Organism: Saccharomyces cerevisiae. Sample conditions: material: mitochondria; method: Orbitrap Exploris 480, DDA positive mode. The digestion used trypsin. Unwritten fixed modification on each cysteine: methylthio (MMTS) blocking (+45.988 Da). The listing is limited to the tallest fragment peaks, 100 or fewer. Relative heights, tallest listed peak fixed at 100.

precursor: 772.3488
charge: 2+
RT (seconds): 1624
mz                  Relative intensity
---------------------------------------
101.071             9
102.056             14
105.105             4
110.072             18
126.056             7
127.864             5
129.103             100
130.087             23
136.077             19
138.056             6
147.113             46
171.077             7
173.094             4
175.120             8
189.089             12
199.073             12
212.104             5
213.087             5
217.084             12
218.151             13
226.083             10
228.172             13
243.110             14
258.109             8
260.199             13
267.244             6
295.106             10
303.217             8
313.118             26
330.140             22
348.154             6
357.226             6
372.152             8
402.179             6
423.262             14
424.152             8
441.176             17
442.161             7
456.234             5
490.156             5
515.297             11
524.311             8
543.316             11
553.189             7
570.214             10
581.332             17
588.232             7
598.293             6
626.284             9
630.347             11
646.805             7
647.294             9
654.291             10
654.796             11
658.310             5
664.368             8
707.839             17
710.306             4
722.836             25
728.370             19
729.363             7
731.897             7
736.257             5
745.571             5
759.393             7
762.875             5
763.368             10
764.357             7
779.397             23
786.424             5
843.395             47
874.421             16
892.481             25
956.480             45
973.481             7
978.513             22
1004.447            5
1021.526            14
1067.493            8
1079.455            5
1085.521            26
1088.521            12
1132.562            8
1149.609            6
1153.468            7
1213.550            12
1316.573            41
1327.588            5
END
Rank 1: ESNQELDM[+15.9949]GTYIK [0.99]
PTMs: oxidation on M8
Chemical formula: C64H102N16O26S
Calculated monoisotopic mass: 1542.6872 Da
Precursor mass error: -2.7 ppm
Protein's organism: Saccharomyces cerevisiae
Identified fragments:
101.071,immonium Q
102.056,a1
129.103,y1-H2O
130.087,y1-NH3
136.077,immonium Y
147.113,y1
189.089,a2
199.073,b2-H2O
217.084,b2
260.199,y2
313.118,b3-H2O
330.140,internal SNQ
372.152,internal NQE
423.262,y3
441.176,b4-H2O
442.161,b4-NH3
524.311,y4
570.214,b5-H2O
581.332,y5
588.232,b5
598.293,y10-H2O++
664.368,y6-CH4SO
707.839,y12++
728.370,y6
779.397,y7-CH4SO
843.395,y7
892.481,y8-CH4SO
956.480,y8
1021.526,y9-CH4SO
1085.521,y9